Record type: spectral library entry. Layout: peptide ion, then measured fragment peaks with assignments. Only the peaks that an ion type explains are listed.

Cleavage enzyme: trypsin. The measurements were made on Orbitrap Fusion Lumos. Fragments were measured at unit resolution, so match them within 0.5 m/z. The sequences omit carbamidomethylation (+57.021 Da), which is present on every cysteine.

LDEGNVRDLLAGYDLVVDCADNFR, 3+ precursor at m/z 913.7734
moz: 996.5 h: 1000 id: y8
moz: 897.4 h: 639 id: y7
moz: 1531.7 h: 462 id: b14
moz: 1095.5 h: 441 id: y9
moz: 782.4 h: 358 id: y6
moz: 1125.7 h: 341 id: b10
moz: 1196.7 h: 243 id: b11
moz: 766.7 h: 229 id: b14++
moz: 1253.7 h: 209 id: b12
moz: 1012.6 h: 206 id: b9
moz: 1323.7 h: 159 id: y11
moz: 1208.6 h: 158 id: y10
moz: 1644.8 h: 129 id: b15
moz: 436.3 h: 117 id: y3
moz: 1416.7 h: 111 id: b13
moz: 622.3 h: 109 id: y5
moz: 899.5 h: 97 id: b8
moz: 1108.6 h: 77 id: b10-NH3
moz: 1543.7 h: 76 id: y13
moz: 1168.7 h: 75 id: a11
moz: 1743.9 h: 72 id: b16
moz: 551.4 h: 68 id: y4
moz: 1191.8 h: 67 id: y21++
moz: 880.4 h: 58 id: y7-NH3
moz: 627.6 h: 58 id: b12++
Est. probability: 99%